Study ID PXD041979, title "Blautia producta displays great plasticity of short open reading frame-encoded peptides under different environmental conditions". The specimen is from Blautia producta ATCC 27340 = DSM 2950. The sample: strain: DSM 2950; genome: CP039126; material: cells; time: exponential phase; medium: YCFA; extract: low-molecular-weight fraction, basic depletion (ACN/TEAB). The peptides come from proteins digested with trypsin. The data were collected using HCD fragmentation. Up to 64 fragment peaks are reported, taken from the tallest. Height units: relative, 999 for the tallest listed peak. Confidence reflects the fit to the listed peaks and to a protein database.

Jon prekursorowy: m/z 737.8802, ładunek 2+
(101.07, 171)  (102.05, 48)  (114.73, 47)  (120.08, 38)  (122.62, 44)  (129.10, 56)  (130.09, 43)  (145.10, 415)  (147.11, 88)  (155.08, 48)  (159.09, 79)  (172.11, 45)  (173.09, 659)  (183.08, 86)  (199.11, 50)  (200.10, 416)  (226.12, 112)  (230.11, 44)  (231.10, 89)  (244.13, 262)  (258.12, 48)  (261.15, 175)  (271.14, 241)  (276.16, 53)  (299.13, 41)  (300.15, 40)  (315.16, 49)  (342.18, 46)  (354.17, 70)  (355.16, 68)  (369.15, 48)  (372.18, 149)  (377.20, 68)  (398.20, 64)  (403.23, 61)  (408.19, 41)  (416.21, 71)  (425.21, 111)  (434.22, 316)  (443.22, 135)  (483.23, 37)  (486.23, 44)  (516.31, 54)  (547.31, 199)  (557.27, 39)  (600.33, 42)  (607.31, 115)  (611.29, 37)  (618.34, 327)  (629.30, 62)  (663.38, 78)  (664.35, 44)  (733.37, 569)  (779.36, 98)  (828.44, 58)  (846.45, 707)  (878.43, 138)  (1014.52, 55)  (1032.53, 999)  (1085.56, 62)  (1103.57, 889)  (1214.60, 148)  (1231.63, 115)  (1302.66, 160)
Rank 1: TAAQAWLDALGTEK (near certain)
Modified residues: none | Formula: C65H103N17O22 | Calculated monoisotopic mass: 1473.7464 Da | Share of listed intensity explained: 87% | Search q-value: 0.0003 | Protein match: Molecular chaperone Hsp90 (GXM18_09995, A0ABX6J937) | Neutral mass: 1473.746 Da
Peak assignments: 101.07: Q immonium, 102.05: E immonium, 129.10: y1-18, 130.09: y1-17, 145.10: a2, 147.11: y1, 155.08: b2-18, 159.09: W immonium, 172.11: internal-AQ-28, 173.09: b2, 200.10: internal-AQ, 226.12: b3-18, 231.10: internal-TE, 244.13: b3, 258.12: internal-AW, 271.14: internal-AAQ, 276.16: y2, 342.18: internal-AAQA, 354.17: b4-18, 355.16: b4-17, 372.18: b4, 377.20: y3, 416.21: y4-18, 425.21: b5-18, 434.22: y4, 443.22: b5, 486.23: internal-AWLD, 547.31: y5, 600.33: y6-18, 607.31: y11-18^2, 611.29: b6-18, 618.34: y6, 629.30: b6, 733.37: y7, 828.44: y8-18, 846.45: y8, 1014.52: y9-18, 1032.53: y9, 1085.56: y10-18, 1103.57: y10, 1214.60: y11-17, 1231.63: y11, 1302.66: y12
Probably mixed in: LGEHNIDVLEGNEQFINAAK/3 at m/z 737.71, with 300.15: b3, 403.23: y4, 516.31: y5, 663.38: y6, 779.36: b7, 878.43: b8